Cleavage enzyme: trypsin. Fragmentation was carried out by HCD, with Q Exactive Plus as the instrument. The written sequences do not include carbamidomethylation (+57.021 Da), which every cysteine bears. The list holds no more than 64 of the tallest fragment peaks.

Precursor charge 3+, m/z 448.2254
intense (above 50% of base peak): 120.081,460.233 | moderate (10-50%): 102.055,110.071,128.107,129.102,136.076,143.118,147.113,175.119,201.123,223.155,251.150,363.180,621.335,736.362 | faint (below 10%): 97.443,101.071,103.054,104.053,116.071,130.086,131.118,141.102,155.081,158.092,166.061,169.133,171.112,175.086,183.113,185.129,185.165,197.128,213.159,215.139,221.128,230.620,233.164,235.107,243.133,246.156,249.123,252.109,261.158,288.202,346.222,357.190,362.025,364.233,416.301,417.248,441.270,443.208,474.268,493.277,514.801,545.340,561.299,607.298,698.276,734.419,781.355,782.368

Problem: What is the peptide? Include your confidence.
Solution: HLIEQDFPGMR, confident

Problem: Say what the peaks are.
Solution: 101.071 [immonium Q], 102.055 [immonium E], 104.053 [immonium M], 110.071 [immonium H], 120.081 [immonium F], 155.081 [PG internal], 158.092 [y1-NH3], 175.119 [y1], 215.139 [IE-CO internal], 223.155 [a2], 230.620 [y4++], 243.133 [IE internal], 251.150 [b2], 346.222 [b3-H2O], 363.180 [y3], 364.233 [b3], 443.208 [y4-NH3], 460.233 [y4], 493.277 [b4], 607.298 [y5], 621.335 [b5], 736.362 [b6]

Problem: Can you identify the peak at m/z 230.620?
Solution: Ion: y4++. m/z: 230.620. Corresponds to the last 4 residues (PGMR), charge 2+.